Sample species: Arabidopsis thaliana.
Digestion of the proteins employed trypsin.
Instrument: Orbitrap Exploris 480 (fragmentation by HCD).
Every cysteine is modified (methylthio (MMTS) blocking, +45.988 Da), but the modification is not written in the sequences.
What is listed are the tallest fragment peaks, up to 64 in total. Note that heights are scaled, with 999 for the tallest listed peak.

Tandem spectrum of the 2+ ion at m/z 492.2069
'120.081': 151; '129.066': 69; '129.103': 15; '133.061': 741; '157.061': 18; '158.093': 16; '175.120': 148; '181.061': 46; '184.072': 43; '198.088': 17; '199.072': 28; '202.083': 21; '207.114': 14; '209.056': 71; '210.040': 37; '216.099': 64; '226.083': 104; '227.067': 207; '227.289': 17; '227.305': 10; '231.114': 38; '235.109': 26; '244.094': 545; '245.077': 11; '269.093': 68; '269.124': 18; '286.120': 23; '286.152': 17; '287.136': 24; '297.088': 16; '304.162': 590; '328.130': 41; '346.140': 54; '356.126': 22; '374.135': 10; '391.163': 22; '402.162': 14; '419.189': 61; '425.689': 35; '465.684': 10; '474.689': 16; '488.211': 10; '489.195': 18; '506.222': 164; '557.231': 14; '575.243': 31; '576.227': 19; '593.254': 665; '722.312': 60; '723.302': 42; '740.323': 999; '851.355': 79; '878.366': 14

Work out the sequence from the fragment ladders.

Neutral mass 982.399 Da (precursor m/z 492.2069, 2+).

Stepping through the y ions from the C-terminus, beginning from water plus a proton (19.018):
y1 175.120: +156.102 = R
y2 304.162: +129.042 = E
y3 419.189: +115.027 = D
y4 506.222: +87.033 = S
y5 593.254: +87.032 = S
y6 740.323: +147.069 = F
Delta (MH+ - last y): 243.08 = a gap consistent with D + Q, or E + N, or G + W

Stepping through the b ions from the N-terminus, beginning from a proton (1.007):
b2 244.094: +243.087 = a gap consistent with D + Q, or E + N, or G + W
b3 391.163: +147.069 = F

Reading, N- to C-terminus: (243.087 Da)FSSDER (unresolved stretches are given as masses).

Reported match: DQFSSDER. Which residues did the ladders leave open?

243.087 Da is DQ, whose residues add up to 243.086.
The whole peptide comes to 982.399 Da, against 982.399 measured.

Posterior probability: 0.99
Fragment assignments:
740.323 → y6
593.254 → y5
304.162 → y2
244.094 → b2
227.067 → b2-NH3
506.222 → y4
120.081 → F immonium
175.120 → y1
226.083 → b2-H2O
851.355 → y7-NH3
216.099 → a2
419.189 → y3
722.312 → y6-H2O
723.302 → y6-NH3
425.689 → y7-H2O^2+
575.243 → y5-H2O
235.109 → internal FS
287.136 → y2-NH3
391.163 → b3
576.227 → y5-NH3
489.195 → y4-NH3
286.152 → y2-H2O
158.093 → y1-NH3
207.114 → internal FS-CO
402.162 → y3-NH3
245.077 → internal DE
488.211 → y4-H2O
374.135 → b3-NH3